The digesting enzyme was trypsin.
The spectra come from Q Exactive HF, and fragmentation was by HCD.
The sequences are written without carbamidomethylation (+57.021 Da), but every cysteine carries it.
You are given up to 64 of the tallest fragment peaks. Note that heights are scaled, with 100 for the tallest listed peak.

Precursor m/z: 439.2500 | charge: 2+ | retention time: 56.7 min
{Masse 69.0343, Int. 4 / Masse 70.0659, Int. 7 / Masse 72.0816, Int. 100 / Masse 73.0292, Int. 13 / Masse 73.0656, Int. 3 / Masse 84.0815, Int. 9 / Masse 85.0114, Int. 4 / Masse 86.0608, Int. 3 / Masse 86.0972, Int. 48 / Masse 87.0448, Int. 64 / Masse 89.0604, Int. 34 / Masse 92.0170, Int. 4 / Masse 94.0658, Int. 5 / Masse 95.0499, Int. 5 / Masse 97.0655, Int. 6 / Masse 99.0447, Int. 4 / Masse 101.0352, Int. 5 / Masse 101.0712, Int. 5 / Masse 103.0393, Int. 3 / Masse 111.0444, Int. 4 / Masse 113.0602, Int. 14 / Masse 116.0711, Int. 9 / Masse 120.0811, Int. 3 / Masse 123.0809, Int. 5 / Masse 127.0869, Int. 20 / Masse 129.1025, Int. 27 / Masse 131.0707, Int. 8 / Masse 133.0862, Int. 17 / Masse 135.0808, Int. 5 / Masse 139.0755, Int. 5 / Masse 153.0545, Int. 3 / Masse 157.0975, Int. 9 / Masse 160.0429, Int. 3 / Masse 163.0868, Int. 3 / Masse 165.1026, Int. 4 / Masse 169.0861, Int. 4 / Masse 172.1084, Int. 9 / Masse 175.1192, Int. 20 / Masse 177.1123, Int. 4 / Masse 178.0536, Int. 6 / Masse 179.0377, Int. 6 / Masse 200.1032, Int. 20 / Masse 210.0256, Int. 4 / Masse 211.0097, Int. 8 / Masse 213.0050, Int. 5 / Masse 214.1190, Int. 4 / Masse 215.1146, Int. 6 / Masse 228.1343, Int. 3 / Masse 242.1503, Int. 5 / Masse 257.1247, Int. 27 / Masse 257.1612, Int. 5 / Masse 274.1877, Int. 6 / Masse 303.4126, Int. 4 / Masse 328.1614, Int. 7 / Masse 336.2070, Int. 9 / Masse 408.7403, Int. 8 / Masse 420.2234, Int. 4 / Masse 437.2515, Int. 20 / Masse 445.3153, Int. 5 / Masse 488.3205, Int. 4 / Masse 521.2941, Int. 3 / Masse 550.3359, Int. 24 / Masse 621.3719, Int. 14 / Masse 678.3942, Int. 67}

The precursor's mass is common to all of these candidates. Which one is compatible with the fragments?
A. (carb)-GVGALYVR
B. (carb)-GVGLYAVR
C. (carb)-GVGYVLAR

Candidate A, (carb)-GVGALYVR. Compare the matched b and y ions: 10 for A, 7 for B and 6 for C.

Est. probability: 85%
Fragment annotation:
imm. V: 72.0816
imm. L/I: 86.0972
b1: 101.0352
internal VG-CO: 129.1025
internal VG: 157.0975
a2: 172.1084
y1: 175.1192
b2: 200.1032
internal VGA: 228.1343
internal GAL: 242.1503
b3: 257.1247
y2-NH3: 257.1612
y2: 274.1877
b4: 328.1614
y3-NH3: 420.2234
y3: 437.2515
y4: 550.3359
y5: 621.3719
y6: 678.3942